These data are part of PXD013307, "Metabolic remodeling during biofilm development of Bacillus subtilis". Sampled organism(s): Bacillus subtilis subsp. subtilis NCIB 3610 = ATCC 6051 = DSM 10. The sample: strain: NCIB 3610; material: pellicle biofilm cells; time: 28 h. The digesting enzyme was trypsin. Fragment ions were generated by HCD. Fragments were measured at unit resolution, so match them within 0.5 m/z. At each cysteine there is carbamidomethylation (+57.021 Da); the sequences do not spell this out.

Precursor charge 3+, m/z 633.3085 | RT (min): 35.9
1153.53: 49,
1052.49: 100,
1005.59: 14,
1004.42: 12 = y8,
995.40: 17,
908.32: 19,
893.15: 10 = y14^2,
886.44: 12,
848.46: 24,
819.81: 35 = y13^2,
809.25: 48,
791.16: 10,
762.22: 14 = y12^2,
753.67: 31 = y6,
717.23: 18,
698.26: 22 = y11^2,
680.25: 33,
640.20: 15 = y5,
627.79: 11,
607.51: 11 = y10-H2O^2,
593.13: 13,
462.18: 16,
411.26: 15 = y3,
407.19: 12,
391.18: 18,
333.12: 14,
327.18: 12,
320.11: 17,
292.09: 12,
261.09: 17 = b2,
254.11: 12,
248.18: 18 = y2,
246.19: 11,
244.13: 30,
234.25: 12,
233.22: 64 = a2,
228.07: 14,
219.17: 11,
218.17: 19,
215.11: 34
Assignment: LFDQYQVNHINDYTK
Probability: 0.99
Modifications: none
Elemental formula: C86H124N22O27
Calculated monoisotopic mass: 1896.9006 Da
Explained intensity: 30%
Cleavages seen: 9 of 14
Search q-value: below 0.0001
Taxon: Bacillus subtilis
Stretches of unproven order: Y5-V7, N8-H9, N11-D12, T14-K15